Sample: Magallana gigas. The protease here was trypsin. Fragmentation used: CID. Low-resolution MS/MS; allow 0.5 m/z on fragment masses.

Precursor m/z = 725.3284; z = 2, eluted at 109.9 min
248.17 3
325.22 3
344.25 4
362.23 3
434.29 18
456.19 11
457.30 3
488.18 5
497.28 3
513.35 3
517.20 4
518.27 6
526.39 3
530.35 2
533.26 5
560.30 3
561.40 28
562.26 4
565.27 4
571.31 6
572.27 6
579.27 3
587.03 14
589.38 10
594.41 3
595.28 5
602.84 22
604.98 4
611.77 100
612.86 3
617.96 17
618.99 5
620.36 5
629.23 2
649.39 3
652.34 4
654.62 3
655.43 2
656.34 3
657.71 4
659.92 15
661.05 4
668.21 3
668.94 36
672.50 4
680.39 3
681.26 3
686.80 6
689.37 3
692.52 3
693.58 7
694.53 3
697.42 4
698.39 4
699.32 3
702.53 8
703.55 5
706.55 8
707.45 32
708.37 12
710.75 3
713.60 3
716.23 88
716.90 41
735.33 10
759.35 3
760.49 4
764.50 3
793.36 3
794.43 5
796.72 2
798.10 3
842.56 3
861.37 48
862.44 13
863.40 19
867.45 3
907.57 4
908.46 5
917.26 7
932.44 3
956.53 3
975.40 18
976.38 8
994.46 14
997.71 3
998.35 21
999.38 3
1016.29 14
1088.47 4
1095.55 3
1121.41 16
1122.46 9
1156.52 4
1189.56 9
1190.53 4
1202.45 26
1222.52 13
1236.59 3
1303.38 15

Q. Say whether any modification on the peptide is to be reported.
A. Yes. Modification(s): acetylation on the N-terminus.

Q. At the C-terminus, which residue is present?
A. Lysine, i.e. K.

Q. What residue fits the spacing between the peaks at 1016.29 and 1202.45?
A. The gap comes to 186.16. The residue that fits is tryptophan (W), residue mass 186.08.

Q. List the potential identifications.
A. [+42.0106]-ANPMMQDSVWTK [very high]

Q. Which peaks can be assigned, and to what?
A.
248.17 → y2
325.22 → b3
434.29 → y3
456.19 → b4
457.30 → b4 iso1
533.26 → y4
602.84 → y10-H2O^2
611.77 → y10^2
620.36 → y5
659.92 → y11-H2O^2
668.94 → y11^2
716.23 → precursor-H2O^2
735.33 → y6
863.40 → y7
917.26 → b8
994.46 → y8
998.35 → b9-H2O
1016.29 → b9
1202.45 → b10
1222.52 → y10
1303.38 → b11

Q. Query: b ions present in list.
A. b3, b4, b8, b9, b10 and b11.

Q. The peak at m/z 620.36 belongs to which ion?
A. That's y5 at m/z 620.36, in other words the last 5 residues (SVWTK), charge 1+.

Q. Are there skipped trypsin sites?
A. No missed cleavages.